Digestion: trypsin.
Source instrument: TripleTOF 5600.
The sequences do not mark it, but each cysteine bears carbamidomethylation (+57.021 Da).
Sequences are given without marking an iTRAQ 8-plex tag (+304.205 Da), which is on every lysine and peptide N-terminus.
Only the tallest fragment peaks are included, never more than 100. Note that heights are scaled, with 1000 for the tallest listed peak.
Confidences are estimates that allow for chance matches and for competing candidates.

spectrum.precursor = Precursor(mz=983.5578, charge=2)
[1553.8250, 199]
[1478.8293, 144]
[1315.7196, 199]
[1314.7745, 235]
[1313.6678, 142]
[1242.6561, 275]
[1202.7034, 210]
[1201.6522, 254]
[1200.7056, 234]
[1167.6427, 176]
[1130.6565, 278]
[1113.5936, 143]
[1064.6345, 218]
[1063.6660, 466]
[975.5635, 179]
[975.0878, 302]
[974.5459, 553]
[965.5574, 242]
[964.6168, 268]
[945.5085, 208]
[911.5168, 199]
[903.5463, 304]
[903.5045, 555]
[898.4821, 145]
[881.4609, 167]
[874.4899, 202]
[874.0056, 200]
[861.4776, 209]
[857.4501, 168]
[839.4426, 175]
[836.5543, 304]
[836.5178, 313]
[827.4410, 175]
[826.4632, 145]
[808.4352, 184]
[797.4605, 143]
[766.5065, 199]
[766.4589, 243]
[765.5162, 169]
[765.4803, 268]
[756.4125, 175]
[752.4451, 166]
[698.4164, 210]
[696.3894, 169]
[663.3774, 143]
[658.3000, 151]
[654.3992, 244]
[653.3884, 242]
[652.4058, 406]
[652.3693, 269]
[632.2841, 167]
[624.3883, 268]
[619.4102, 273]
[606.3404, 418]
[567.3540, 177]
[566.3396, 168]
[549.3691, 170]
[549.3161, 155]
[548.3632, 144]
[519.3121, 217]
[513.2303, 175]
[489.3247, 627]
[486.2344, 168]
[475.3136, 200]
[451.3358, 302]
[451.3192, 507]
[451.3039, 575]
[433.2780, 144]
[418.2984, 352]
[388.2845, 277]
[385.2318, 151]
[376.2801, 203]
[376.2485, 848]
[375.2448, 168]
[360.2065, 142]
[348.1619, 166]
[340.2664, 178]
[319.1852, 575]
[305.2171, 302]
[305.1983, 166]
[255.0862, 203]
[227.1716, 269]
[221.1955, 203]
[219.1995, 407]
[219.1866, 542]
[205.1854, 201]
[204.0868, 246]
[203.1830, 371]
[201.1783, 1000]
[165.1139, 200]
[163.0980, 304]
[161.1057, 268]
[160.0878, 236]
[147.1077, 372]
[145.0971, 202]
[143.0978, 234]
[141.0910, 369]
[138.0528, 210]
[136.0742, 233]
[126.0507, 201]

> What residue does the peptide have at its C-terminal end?
K, that is, lysine.

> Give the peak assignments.
- Imm-Y, 136.0742
- b1, 376.2485
- y1, 451.3192
- b2, 489.3247
- y2-NH3, 549.3161
- y2, 566.3396
- b3, 652.4058
- y3, 653.3884
- b4, 765.4803
- y4, 766.4589
- b5, 836.5178
- y5, 903.5045
- precursor-NH3^2+, 975.0878
- b7, 1063.6660
- y7, 1130.6565
- b8, 1200.7056
- y9, 1314.7745

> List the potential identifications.
- ALYLAQVHLSDK [0.99]

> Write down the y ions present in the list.
y1, y2, y3, y4, y5, y7 and y9.

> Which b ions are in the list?
b1, b2, b3, b4, b5, b7 and b8.

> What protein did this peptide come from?
Legume lectin domain-containing protein (Ahy_A09g041451, A0A445BCT0), residues 71 to 82; it is shared, with other genes numbering 1.

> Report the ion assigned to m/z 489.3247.
The signal at m/z 489.3247 is annotated b2: the first 2 residues (AL), charge 1+.